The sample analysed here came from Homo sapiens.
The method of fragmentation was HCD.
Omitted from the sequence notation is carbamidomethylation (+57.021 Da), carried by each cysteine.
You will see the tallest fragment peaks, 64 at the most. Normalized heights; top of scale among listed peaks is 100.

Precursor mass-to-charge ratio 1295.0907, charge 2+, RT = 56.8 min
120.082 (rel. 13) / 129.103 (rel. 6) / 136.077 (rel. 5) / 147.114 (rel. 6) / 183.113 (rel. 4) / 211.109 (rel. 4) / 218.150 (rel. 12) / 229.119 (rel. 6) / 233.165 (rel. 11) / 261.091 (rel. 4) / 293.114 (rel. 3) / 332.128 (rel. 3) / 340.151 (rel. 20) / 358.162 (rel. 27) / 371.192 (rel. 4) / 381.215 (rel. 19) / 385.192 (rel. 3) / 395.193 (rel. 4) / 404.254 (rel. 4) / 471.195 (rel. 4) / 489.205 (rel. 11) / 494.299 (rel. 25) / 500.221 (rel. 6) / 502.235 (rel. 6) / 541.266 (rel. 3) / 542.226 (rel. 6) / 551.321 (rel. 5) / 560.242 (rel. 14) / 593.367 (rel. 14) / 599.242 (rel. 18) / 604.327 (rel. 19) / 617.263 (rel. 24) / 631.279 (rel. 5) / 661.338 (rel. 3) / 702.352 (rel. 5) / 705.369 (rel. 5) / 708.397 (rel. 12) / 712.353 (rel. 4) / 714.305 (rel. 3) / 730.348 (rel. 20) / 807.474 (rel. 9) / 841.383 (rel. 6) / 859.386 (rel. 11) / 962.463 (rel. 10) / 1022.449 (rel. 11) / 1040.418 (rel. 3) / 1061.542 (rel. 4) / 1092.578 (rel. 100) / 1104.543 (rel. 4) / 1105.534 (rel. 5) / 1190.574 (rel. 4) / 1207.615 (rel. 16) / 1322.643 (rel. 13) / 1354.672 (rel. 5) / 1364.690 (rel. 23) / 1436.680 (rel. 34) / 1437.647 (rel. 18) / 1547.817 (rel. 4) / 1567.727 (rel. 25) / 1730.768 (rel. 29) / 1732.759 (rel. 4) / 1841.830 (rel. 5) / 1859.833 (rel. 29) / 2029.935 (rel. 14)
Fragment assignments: 1092.578 y10, 1436.680 y13, 1730.768 y15, 1859.833 y16, 358.162 b3, 494.299 y4, 1567.727 y14, 617.263 b6, 340.151 b3-H2O, 730.348 b7, 381.215 y3, 1207.615 y11, 593.367 y5, 560.242 b5, 2029.935 y18, 1322.643 y12, 708.397 y6, 218.150 y2, 1022.449 b9, 489.205 b4, 859.386 b8, 807.474 y7, 229.119 b2, 147.114 y1, 542.226 b5-H2O, 500.221 internal PGMVD, 129.103 y1-H2O, 841.383 b8-H2O, 702.352 a7, 1841.830 y16-H2O, 136.077 imm(Y), 371.192 internal AGIE, 261.091 internal EM, 211.109 b2-H2O, 1190.574 y11-NH3, 471.195 b4-H2O, 332.128 internal EMA, 293.114 internal EY, 385.192 internal PGMV
What it could be:
#1 EVEMAGIEYMNDDPGMVDVLYAK	secure
PTMs: none
Calculated monoisotopic mass: 2588.1485 Da
Mass error: +7.1 ppm
Intensity explained: 75%
Bond coverage: 19 of 22
Protein match: Activating signal cointegrator 1 complex subunit 1 (ASCC1, Q8N9N2)
Location: 246-268
Protein's organism: Homo sapiens
Observed mass: 2588.167 Da
Residues whose order the peaks leave open: E1-V2, P14-M16